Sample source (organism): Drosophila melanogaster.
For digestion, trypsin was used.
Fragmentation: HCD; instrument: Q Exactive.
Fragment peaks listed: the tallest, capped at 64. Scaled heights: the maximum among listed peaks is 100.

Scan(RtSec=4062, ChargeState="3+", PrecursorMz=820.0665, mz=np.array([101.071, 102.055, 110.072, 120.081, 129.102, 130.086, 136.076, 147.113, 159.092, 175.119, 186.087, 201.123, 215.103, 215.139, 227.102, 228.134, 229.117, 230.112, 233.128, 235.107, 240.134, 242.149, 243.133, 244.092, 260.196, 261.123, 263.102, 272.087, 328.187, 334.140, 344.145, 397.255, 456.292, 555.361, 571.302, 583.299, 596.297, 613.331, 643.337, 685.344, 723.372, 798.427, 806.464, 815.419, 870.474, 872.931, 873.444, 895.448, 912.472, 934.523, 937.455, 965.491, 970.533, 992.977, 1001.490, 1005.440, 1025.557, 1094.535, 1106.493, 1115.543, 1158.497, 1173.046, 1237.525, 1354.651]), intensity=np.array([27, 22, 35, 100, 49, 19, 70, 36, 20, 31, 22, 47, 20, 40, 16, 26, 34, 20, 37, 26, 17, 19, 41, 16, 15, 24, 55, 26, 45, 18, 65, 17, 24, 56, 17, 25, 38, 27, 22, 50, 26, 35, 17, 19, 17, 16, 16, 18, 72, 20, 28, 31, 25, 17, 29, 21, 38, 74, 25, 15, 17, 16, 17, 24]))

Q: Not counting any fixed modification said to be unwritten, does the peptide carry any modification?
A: The answer is no.

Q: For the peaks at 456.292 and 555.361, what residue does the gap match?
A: Measured gap 99.069 versus residue mass 99.068: a match to valine (V).

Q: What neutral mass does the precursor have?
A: First m/z − 1.00728, then × 3: 2457.178 Da.

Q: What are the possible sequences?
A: IDDLQEDLNRNDFAEDVPLAR (prob. 99%)

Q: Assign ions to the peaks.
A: 175.119 -> y(1); 456.292 -> y(4); 555.361 -> y(5); 870.474 -> y(8); 815.419 -> y(14)^2; 872.931 -> y(15)^2; 937.455 -> y(16)^2; 1001.490 -> y(17)^2; 1115.543 -> y(19)^2; 1173.046 -> y(20)^2; 229.117 -> b(2); 344.145 -> b(3); 992.977 -> y(17)-NH3^2; 201.123 -> a(2); 334.140 -> internal DFA; 101.071 -> imm Q; 102.055 -> imm E; 120.081 -> imm F

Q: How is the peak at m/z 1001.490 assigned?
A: At m/z 1001.490 the ion is y(17)^2, which denotes the last 17 residues (QEDLNRNDFAEDVPLAR), charge 2+.

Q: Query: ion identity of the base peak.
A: The signal at m/z 120.081 corresponds to imm F, namely the immonium ion of phenylalanine.

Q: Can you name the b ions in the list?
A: b2 and b3.

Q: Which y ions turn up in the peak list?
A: y1, y4, y5, y8, y14, y15, y16, y17, y19 and y20.